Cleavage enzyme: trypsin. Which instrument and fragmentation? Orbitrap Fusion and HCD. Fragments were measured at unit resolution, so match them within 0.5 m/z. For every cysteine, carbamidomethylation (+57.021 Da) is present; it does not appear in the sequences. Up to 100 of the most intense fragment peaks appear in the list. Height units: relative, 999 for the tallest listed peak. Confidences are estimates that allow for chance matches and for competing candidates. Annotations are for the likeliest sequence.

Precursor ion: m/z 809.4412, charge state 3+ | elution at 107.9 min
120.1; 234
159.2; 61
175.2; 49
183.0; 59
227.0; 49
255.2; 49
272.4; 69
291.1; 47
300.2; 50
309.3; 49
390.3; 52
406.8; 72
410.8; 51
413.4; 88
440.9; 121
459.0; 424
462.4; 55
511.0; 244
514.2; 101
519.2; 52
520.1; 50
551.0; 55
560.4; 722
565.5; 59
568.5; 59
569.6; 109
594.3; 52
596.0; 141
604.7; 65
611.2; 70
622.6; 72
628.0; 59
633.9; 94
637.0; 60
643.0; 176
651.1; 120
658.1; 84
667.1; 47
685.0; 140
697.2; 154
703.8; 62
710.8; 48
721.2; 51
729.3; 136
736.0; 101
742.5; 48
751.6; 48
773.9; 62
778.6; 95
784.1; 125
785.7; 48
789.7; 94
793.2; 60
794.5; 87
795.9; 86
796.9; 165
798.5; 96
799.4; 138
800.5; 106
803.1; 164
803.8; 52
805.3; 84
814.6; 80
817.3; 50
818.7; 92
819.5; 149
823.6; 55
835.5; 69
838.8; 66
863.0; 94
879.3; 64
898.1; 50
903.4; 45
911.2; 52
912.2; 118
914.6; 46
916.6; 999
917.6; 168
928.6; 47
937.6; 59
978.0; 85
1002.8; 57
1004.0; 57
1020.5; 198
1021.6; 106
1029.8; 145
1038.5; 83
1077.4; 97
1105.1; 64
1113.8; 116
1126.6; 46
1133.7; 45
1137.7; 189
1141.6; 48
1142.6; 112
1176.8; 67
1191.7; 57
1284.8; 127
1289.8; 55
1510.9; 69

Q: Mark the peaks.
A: 120.1 = immonium F, 175.2 = y1, 459.0 = y8²⁺, 560.4 = b10-H2O²⁺, 569.6 = b10²⁺, 633.9 = b11-H2O²⁺, 643.0 = b11²⁺, 819.5 = y7, 916.6 = y8, 917.6 = y8 M+1, 937.6 = b8, 1020.5 = b9-H2O, 1029.8 = y9, 1038.5 = b9, 1126.6 = b20²⁺, 1137.7 = b10, 1284.8 = b11, 1289.8 = y11, 1510.9 = b13

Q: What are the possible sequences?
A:
  (-17.03)-QRLQDDVVTVFILPPSFAELR: very strong, 99%

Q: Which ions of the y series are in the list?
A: y1, y7, y8, y9 and y11.

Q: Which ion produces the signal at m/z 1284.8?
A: The peak at m/z 1284.8 is the ion b11, which here means the first 11 residues (QRLQDDVVTVF), charge 1+.

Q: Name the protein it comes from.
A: Guanylate kinase (gmk, A0A1S1P5K1), residues 124 to 144.

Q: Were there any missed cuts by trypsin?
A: Yes, 1: after R2.